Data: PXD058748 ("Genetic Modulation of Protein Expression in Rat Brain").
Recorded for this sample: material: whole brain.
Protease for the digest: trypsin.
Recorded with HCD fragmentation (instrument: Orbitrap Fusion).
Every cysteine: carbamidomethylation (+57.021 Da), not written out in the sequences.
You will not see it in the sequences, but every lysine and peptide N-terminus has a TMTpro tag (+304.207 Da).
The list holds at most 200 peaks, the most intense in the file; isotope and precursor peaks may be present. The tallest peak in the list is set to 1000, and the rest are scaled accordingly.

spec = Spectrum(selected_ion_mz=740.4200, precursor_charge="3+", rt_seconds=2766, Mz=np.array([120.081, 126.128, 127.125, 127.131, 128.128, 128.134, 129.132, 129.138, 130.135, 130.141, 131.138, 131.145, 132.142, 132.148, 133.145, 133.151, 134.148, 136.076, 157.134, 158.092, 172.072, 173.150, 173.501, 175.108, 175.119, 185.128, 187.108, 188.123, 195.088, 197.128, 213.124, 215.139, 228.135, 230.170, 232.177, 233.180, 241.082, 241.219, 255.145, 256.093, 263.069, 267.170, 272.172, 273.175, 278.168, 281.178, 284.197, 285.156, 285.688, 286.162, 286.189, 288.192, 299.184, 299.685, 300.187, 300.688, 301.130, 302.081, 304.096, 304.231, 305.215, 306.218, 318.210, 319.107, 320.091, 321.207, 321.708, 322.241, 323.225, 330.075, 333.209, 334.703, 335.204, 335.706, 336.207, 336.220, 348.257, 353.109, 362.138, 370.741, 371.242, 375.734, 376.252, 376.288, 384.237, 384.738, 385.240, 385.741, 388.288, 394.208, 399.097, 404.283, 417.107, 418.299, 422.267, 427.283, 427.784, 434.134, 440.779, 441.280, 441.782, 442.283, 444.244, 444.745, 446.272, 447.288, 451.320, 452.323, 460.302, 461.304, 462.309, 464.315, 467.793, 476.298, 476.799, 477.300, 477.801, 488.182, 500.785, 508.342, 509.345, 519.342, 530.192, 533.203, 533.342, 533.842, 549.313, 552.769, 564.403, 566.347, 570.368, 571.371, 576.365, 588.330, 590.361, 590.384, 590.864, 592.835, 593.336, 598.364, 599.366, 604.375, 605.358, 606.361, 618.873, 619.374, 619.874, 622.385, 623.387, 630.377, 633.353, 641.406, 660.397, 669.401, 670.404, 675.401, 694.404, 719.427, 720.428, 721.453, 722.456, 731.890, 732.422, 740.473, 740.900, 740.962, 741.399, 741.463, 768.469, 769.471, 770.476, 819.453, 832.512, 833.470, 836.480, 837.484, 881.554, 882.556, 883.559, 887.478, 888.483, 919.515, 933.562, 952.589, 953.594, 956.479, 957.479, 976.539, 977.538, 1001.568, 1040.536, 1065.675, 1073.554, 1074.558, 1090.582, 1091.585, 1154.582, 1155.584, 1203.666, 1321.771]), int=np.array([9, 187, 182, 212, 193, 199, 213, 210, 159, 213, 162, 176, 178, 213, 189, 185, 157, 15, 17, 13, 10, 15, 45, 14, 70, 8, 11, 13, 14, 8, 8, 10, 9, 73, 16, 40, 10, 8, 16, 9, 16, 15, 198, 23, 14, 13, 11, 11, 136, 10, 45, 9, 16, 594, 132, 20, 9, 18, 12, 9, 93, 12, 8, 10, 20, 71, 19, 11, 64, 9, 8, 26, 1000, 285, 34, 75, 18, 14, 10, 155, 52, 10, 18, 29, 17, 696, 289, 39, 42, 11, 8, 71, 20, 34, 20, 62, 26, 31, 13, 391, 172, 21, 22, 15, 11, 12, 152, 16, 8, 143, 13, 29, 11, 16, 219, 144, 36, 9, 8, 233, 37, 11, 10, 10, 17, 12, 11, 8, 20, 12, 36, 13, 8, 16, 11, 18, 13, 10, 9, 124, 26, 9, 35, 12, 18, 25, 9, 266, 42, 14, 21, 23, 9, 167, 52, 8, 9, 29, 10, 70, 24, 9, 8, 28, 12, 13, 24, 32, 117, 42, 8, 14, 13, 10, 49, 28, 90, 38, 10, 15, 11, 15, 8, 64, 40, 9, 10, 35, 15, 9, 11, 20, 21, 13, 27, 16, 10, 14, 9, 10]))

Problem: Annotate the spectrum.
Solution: 335.204 (b4²⁺); 384.738 (b5²⁺); 299.685 (b3²⁺); 441.280 (b6²⁺); 385.240 (b5²⁺ M+1); 335.706 (b4²⁺ M+1); 622.385 (y3); 508.342 (y2); 476.799 (b7²⁺); 132.148 (tag reporter); 129.132 (tag reporter); 130.141 (tag reporter); 127.131 (tag reporter); 129.138 (tag reporter); 128.134 (tag reporter); 128.128 (tag reporter); 133.145 (tag reporter); 126.128 (tag reporter); 133.151 (tag reporter); 127.125 (tag reporter); 132.142 (tag reporter); 131.145 (tag reporter); 441.782 (b6²⁺ M+1); 669.401 (b4); 131.138 (tag reporter); 130.135 (tag reporter); 134.148 (tag reporter); 451.320 (y1); 477.300 (b7²⁺ M+1); 461.304 (b2); 300.187 (b3²⁺ M+1); 598.364 (b3); 768.469 (b5); 305.215 (tag ion); 881.554 (b6); 404.283 (b1); 721.453 (y4); 952.589 (b7); 670.404 (b4 M+1); 836.480 (y5); 623.387 (y3 M+1); 769.471 (b5 M+1); 953.594 (b7 M+1); 385.741 (b5²⁺ M+2); 882.556 (b6 M+1); 509.345 (y2 M+1); 477.801 (b7²⁺ M+2); 570.368 (a3); 605.358 (y3-NH3); 976.539 (y7-CH4SO); 336.207 (b4²⁺ M+2); 434.134 (internal-NGM(+15.99)D); 376.288 (a1); 740.473 (a5); 837.484 (y5 M+1); 1090.582 (y8-CH4SO); 599.366 (b3 M+1); 619.374 (b10²⁺ M+1); 722.456 (y4 M+1); 641.406 (a4); 442.283 (b6²⁺ M+2); 300.688 (b3²⁺ M+2); 320.091 (internal-GM(+15.99)D); 1065.675 (b8); 618.873 (b10²⁺); 157.134 (internal-LA-CO); 533.342 (b8²⁺); 263.069 (internal-M(+15.99)D); 1091.585 (y8-CH4SO M+1); 452.323 (y1 M+1); 919.515 (y6-CH4SO); 977.538 (y7-CH4SO M+1); 819.453 (y5-NH3); 1155.584 (y8 M+1); 195.088 (internal-GH); 590.864 (b9²⁺ M+1); 462.309 (b2 M+1); 571.371 (a3 M+1); 606.361 (y3-NH3 M+1); 306.218 (tag ion M+1); 533.842 (b8²⁺ M+1); 284.197 (internal-AVL); 285.156 (internal-ING); 590.361 (b9²⁺); 467.793 (b7-H2O²⁺); 1040.536 (y7); 362.138 (internal-M(+15.99)DV); 883.559 (b6 M+2); 1154.582 (y8); 375.734 (b5-H2O²⁺); 172.072 (internal-NG); 319.107 (internal-NGM(+15.99)); 619.874 (b10²⁺ M+2); 604.375 (y3-H2O); 228.135 (internal-IN); 1203.666 (y9-CH4SO); 185.128 (internal-LA); 770.476 (b5 M+2)

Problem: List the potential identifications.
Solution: VGHAVLAINGM(+15.99)DVNGK
Reliability: near certain, 99%

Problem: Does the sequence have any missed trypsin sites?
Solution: None present.